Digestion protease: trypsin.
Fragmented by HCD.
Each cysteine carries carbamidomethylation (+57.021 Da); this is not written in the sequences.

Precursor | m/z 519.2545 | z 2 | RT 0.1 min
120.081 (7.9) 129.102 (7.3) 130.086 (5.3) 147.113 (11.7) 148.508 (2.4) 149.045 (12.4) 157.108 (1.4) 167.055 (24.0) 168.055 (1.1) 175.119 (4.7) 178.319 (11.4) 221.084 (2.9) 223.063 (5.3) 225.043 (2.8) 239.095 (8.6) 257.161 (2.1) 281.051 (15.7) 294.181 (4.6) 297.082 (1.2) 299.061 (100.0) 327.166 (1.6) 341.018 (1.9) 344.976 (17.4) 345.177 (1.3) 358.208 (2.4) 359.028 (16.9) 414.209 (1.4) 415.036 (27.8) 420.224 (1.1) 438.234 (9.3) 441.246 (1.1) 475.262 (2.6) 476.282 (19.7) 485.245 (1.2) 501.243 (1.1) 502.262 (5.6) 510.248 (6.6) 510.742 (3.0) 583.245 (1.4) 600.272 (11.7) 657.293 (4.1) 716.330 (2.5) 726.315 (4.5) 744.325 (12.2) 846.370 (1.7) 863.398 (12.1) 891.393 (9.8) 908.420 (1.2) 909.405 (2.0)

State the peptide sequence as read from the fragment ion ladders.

The precursor ion (m/z 519.2545, charge 2+) has a neutral mass of 1036.494 Da.

The y series is read from the C-terminus and starts from water plus a proton (19.018):
y1 147.113: +128.095 = K
y2 294.181: +147.068 = F
y4 438.234: +144.053 = possibly G + S (order not shown)
Gap between the last y ion and the whole peptide (MH+): 599.27 = residues left unassigned

b ions: N-terminus first, starting mass one proton (1.007):
b(n) 414.209: +413.202 = residues left unassigned
b(n) 485.245: +71.036 = A
b(n) 600.272: +115.027 = D
b(n) 657.293: +57.021 = G
b(n) 744.325: +87.032 = S
b(n) 891.393: +147.068 = F
Interval from the last b ion to the full peptide (MH+ less H2O): 128.10 = K

What the steps support is {413.202}ADGSFK; they leave the rest open.

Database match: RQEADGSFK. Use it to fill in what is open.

413.202: RQE, 413.202 by calculation
Calculated mass 1036.494 Da; observed 1036.494 Da.

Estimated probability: 0.99
Peak identities:
120.08  F immonium
129.10  y1-H2O
130.09  y1-NH3
147.11  y1
294.18  y2
414.21  b3
420.22  y4-H2O
438.23  y4
485.25  b4
510.25  precursor-H2O^2+
510.74  precursor-NH3^2+
583.25  b5-NH3
600.27  b5
657.29  b6
716.33  a7
726.32  b7-H2O
744.33  b7
863.40  a8
891.39  b8